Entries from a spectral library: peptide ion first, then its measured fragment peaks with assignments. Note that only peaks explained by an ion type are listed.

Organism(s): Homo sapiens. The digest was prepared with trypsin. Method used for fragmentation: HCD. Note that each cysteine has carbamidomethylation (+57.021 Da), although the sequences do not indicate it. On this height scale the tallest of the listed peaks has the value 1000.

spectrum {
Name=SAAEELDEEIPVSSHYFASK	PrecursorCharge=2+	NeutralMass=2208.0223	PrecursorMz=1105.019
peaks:
159.076 ... 28 (b2)
201.087 ... 43 (int(AE))
212.102 ... 11 (b3-H2O)
230.114 ... 47 (b3)
234.144 ... 39 (y2)
259.092 ... 16 (int(EE))
305.181 ... 46 (y3)
330.130 ... 49 (int(AEE))
341.145 ... 26 (b4-H2O)
359.158 ... 52 (b4)
372.177 ... 11 (int(EEL))
374.120 ... 12 (int(DEE))
452.249 ... 67 (y4)
470.187 ... 73 (b5-H2O)
487.206 ... 38 (int(EELD))
488.198 ... 101 (b5)
573.287 ... 32 (a6)
583.270 ... 46 (b6-H2O)
601.282 ... 68 (b6)
615.309 ... 58 (y5)
671.311 ... 25 (int(PVSSHY))
698.297 ... 28 (b7-H2O)
716.308 ... 82 (b7)
752.375 ... 48 (y6)
821.397 ... 179 (y7-H2O)
827.346 ... 52 (b8-H2O)
839.401 ... 39 (y7)
845.353 ... 80 (b8)
925.937 ... 31 (y16²⁺)
926.439 ... 118 (y8)
946.399 ... 11 (a9)
956.378 ... 77 (b9-H2O)
974.393 ... 250 (b9)
990.469 ... 13 (y17²⁺)
1025.500 ... 36 (y9)
1025.982 ... 11 (y18²⁺)
1061.509 ... 12 (y19²⁺)
1087.485 ... 127 (b10)
1096.026 ... 62 (prec-H2O²⁺)
1096.514 ... 66 (prec-NH3²⁺)
1122.558 ... 1000 (y10)
1235.644 ... 146 (y11)
1346.682 ... 11 (y12-H2O)
1364.683 ... 94 (y12)
1493.732 ... 99 (y13)
1608.756 ... 161 (y14)
1721.835 ... 83 (y15)
1757.775 ... 24 (b16)
1850.881 ... 27 (y16)
1975.893 ... 15 (b18)
}
P(correct): 0.99

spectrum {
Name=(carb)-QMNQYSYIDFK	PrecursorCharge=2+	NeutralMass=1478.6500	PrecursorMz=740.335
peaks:
104.053 ... 52 (imm M)
120.081 ... 273 (imm F)
129.102 ... 181 (y1-H2O)
130.086 ... 88 (y1-NH3)
136.076 ... 156 (imm Y)
144.077 ... 318 (a1)
147.112 ... 206 (y1)
172.072 ... 1000 (b1)
243.106 ... 32 (int(NQ))
286.086 ... 42 (b2-NH3)
294.181 ... 416 (y2)
303.112 ... 84 (b2)
374.147 ... 118 (int(MNQ))
400.126 ... 38 (b3-NH3)
406.169 ... 32 (int(NQY))
409.208 ... 277 (y3)
417.155 ... 92 (b3)
522.293 ... 146 (y4)
528.187 ... 108 (b4-NH3)
545.213 ... 91 (b4)
685.354 ... 118 (y5)
708.269 ... 46 (b5)
772.388 ... 421 (y6)
935.452 ... 505 (y7)
1177.559 ... 259 (y9)
1308.602 ... 292 (y10)
}
P(correct): 0.99